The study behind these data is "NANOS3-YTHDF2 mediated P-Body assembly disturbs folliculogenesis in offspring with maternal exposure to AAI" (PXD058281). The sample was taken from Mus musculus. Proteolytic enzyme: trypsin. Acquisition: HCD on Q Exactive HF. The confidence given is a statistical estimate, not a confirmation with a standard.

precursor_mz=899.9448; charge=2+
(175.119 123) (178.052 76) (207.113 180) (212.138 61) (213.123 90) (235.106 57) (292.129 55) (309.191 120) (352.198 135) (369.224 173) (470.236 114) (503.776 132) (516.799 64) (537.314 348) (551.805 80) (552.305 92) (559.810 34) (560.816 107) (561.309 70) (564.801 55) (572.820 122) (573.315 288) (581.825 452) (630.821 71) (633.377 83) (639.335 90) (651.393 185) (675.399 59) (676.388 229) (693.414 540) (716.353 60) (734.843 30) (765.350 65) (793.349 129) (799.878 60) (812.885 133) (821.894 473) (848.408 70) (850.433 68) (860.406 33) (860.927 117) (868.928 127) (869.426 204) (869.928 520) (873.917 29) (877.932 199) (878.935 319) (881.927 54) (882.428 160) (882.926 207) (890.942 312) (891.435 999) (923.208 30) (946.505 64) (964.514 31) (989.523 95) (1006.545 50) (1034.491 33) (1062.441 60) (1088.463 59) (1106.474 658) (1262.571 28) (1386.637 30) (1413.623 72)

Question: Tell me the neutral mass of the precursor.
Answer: 1797.875 Da, from (m/z − 1.00728) × 2.

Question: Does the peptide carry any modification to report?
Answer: None to report.

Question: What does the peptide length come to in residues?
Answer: 16 residues long.

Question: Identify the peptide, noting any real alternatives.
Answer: SFGTEDRPTDRPAPPR
Est. probability: 99%

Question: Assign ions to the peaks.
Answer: 175.119 [y1], 207.113 [a2], 235.106 [b2], 292.129 [b3], 352.198 [y3-NH3], 369.224 [y3], 470.236 [int DRPT], 503.776 [y9^2], 537.314 [y5], 572.820 [y10-H2O^2], 573.315 [y10-NH3^2], 581.825 [y10^2], 630.821 [y11-NH3^2], 639.335 [y11^2], 676.388 [y6-NH3], 693.414 [y6], 765.350 [a7], 793.349 [b7], 812.885 [b15^2], 890.942 [precursor-H2O^2], 891.435 [precursor-NH3^2], 989.523 [y9-NH3], 1006.545 [y9], 1088.463 [b10-H2O], 1106.474 [b10], 1262.571 [b11], 1413.623 [b13-NH3]

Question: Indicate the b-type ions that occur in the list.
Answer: b2, b3, b7, b10, b11 and b15.

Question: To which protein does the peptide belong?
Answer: Protein LSM14 homolog B (Lsm14b, Q8CGC4), residues 45 to 60.

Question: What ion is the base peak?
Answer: For m/z 891.435, the assignment is precursor-NH3^2: the whole peptide after loss of ammonia.